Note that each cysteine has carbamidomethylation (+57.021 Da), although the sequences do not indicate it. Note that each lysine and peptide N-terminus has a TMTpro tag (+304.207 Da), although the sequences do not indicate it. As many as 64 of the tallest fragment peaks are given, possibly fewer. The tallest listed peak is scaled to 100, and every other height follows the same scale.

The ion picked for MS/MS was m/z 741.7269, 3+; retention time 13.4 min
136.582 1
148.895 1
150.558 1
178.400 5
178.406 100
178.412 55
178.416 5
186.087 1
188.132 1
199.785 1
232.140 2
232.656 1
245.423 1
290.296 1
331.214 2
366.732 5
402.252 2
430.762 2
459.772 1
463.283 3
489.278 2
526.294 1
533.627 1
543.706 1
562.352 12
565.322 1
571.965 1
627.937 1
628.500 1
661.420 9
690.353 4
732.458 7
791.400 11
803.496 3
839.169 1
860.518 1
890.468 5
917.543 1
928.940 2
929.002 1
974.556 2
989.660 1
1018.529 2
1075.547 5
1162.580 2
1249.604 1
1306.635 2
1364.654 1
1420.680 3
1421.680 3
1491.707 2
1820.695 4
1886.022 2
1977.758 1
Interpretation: SAVVAAGGGSSGQVTSNGSIGR (prob. 99%)
Modified residues: only the fixed ones
Monoisotopic mass: 2222.1576 Da
Error: +0.6 ppm
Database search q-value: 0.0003
Species: Homo sapiens
Measured neutral mass: 2222.159 Da
Order not fixed by the main ion series: S1-A2, S16-N17, G18-I20, G21-R22
Matched peaks: y2 +GR = 232.14; y5 +GSI = 489.28; y7 +SN = 690.35; y8 +T = 791.40; y9 +V = 890.47; y10 +Q = 1018.53; y11 +G = 1075.55; y12 +S = 1162.58; y13 +S = 1249.60; y14 +G = 1306.64; y16 +GG = 1420.68; y17 +A = 1491.71; b2 +SA = 463.28; b3 +V = 562.35; b4 +V = 661.42; b5 +A = 732.46; b6 +A = 803.50; b7 +G = 860.52; b8 +G = 917.54; b9 +G = 974.56; internal AGG = 186.09; y16 M+1 = 1421.68

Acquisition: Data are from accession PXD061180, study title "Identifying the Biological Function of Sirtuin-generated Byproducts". The specimen is from Homo sapiens. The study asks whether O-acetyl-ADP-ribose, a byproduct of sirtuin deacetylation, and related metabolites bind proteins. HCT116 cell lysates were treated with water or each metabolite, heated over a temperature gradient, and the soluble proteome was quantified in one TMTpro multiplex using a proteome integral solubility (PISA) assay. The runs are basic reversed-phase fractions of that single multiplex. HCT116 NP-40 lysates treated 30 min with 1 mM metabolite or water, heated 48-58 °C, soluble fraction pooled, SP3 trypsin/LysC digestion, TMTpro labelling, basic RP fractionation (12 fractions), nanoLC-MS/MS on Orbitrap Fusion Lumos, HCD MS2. Experimental condition: strain: HCT116; material: cell lysate; extract: soluble fraction after 48-58 °C heat gradient; multiplexed treatments: water control, O-acetyl-ADP-ribose, ADP-ribose, nicotinamide, NAD, AMP (1 mM each). Protease for the digest: trypsin. How were the spectra acquired? On Orbitrap Fusion Lumos, using HCD.